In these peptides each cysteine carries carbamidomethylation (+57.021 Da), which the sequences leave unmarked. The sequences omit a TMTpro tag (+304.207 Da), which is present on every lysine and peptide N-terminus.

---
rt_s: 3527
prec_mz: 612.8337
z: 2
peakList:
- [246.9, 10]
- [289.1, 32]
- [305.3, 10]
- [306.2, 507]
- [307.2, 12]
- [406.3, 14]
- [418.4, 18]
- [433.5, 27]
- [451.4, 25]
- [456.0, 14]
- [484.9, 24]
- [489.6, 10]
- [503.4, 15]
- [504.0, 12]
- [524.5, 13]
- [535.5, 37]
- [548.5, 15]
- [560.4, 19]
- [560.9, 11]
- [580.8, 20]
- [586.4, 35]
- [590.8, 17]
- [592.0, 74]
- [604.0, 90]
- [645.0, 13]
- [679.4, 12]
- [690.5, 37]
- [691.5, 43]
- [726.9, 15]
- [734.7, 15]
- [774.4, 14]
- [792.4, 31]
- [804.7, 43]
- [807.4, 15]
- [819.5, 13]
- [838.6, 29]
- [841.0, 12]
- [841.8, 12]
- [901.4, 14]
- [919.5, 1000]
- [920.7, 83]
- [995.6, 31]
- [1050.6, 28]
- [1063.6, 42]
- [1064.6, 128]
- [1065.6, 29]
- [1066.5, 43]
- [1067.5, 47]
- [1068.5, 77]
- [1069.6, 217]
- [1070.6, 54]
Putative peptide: TEGVIDMR - 99%
Mods: only the fixed ones
Precursor error: +1.9 ppm
Bond coverage: 5 of 7
Source protein: Potassium voltage-gated channel subfamily B member 1 (Kcnb1, Q03717)
Position in protein: 576-583
Taxon: Mus musculus
Stretches of unproven order: T1-E2, G3-V4
Peak labels: y2+ at 306.2 | y6+ at 690.5 | b2+ at 535.5 | b4+ at 691.5 | b5+ at 804.7 | b6+ at 919.5 | b7+ at 1050.6 | y2-NH3+ at 289.1 | precursor-H2O++ at 604.0 | b6+ isotope at 920.7

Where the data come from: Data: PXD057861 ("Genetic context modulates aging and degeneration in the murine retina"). Taxonomy: Mus musculus. Cleaved with trypsin. Precursors were fragmented using CID; instrument: Orbitrap Eclipse. The fragment scans are low resolution (about ±0.5 m/z).